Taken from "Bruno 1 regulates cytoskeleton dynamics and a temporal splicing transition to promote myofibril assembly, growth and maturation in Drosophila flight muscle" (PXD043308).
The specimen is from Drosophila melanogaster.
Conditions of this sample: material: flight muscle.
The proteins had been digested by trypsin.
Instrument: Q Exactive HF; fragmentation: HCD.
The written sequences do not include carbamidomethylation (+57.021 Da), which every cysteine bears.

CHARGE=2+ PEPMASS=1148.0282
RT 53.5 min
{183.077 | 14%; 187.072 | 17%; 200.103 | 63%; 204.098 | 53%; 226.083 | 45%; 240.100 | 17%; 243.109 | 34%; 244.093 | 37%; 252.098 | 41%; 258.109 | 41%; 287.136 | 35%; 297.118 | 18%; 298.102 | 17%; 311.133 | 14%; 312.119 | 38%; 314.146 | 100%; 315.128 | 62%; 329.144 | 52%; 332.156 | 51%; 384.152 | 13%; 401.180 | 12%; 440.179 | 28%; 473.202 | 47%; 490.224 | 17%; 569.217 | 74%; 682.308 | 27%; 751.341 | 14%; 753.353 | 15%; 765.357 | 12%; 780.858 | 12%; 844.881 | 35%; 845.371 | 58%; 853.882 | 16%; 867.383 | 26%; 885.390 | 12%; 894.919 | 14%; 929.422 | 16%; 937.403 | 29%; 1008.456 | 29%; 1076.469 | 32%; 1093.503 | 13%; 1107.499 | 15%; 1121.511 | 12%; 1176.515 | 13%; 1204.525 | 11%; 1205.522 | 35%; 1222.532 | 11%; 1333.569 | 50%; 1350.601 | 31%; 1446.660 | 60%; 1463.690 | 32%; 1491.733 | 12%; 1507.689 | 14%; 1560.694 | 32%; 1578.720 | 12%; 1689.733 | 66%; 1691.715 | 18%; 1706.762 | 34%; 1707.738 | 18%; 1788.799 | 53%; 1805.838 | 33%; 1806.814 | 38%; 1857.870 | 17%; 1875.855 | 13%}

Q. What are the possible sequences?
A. {"QAEQELADAHEQLNEVSAQNA": 0.99}

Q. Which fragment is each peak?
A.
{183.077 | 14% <b2-NH3>; 187.072 | 17% <y2-NH3>; 200.103 | 63% <b2>; 204.098 | 53% <y2>; 226.083 | 45% <int. NE-H2O>; 240.100 | 17% <int. EQ-H2O>; 243.109 | 34% <int. QN>; 244.093 | 37% <int. NE>; 252.098 | 41% <?>; 258.109 | 41% <int. EQ>; 287.136 | 35% <int. SAQ>; 297.118 | 18% <?>; 298.102 | 17% <?>; 311.133 | 14% <b3-H2O>; 312.119 | 38% <b3-NH3>; 314.146 | 100% <y3-H2O>; 315.128 | 62% <y3-NH3>; 329.144 | 52% <b3>; 332.156 | 51% <y3>; 384.152 | 13% <?>; 401.180 | 12% <int. SAQN>; 440.179 | 28% <b4-NH3>; 473.202 | 47% <y5-NH3>; 490.224 | 17% <y5>; 569.217 | 74% <b5-NH3>; 682.308 | 27% <b6-NH3>; 751.341 | 14% <?>; 753.353 | 15% <b7-NH3>; 765.357 | 12% <?>; 780.858 | 12% <b14-NH3++>; 844.881 | 35% <b15-H2O++>; 845.371 | 58% <b15-NH3++>; 853.882 | 16% <b15++>; 867.383 | 26% <b8-H2O>; 885.390 | 12% <b8>; 894.919 | 14% <b16-NH3++>; 929.422 | 16% <?>; 937.403 | 29% <?>; 1008.456 | 29% <?>; 1076.469 | 32% <b10-NH3>; 1093.503 | 13% <b10>; 1107.499 | 15% <?>; 1121.511 | 12% <?>; 1176.515 | 13% <?>; 1204.525 | 11% <b11-H2O>; 1205.522 | 35% <b11-NH3>; 1222.532 | 11% <b11>; 1333.569 | 50% <b12-NH3>; 1350.601 | 31% <b12>; 1446.660 | 60% <b13-NH3>; 1463.690 | 32% <b13>; 1491.733 | 12% <?>; 1507.689 | 14% <y14-H2O>; 1560.694 | 32% <b14-NH3>; 1578.720 | 12% <y15-H2O>; 1689.733 | 66% <b15-NH3>; 1691.715 | 18% <?>; 1706.762 | 34% <b15>; 1707.738 | 18% <?>; 1788.799 | 53% <b16-NH3>; 1805.838 | 33% <b16>; 1806.814 | 38% <?>; 1857.870 | 17% <?>; 1875.855 | 13% <b17-NH3>}

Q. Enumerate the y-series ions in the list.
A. y2, y3 and y5.

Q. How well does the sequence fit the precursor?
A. Theoretical m/z = 1148.0278, thus error = +0.3 ppm.